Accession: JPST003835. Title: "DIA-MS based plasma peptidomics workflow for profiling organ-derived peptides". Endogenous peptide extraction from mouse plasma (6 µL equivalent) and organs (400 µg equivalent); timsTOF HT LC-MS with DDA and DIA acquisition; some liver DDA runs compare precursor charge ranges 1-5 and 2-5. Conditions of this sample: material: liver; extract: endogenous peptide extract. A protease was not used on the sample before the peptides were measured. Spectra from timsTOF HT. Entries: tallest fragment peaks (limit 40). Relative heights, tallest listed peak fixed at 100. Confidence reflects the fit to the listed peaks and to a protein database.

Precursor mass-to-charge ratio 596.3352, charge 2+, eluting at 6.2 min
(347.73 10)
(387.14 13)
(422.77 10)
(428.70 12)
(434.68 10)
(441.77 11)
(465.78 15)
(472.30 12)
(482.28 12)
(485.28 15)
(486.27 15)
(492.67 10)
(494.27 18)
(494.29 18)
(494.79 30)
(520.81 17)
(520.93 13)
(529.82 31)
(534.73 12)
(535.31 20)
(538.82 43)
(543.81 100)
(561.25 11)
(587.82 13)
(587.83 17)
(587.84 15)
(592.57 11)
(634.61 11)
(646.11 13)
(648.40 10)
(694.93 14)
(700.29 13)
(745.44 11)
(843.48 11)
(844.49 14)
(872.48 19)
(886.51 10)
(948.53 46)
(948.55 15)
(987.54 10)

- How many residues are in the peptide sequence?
  The peptide is 11 residues long.

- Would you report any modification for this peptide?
  No, nothing to report.

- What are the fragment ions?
  y6 (648.40) | y9 (948.53) | y10++ (538.82) | b8 (886.51) | b9 (987.54) | b9++ (494.27) | b10++ (543.81) | y10-H2O++ (529.82) | b10-NH3++ (535.31) | prec-NH3++ (587.82)

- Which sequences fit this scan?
  * DKGDKKTITVS, very strong

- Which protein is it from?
  3-ketoacyl-CoA thiolase A, peroxisomal (Acaa1a, Q921H8), residues 233 to 243; the same sequence is also encoded elsewhere (other genes: 1).

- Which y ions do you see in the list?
  y6, y9 and y10.

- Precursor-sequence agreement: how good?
  The mass error is +4.3 ppm, as the calculated m/z is 596.3326.

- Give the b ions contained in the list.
  b8, b9 and b10.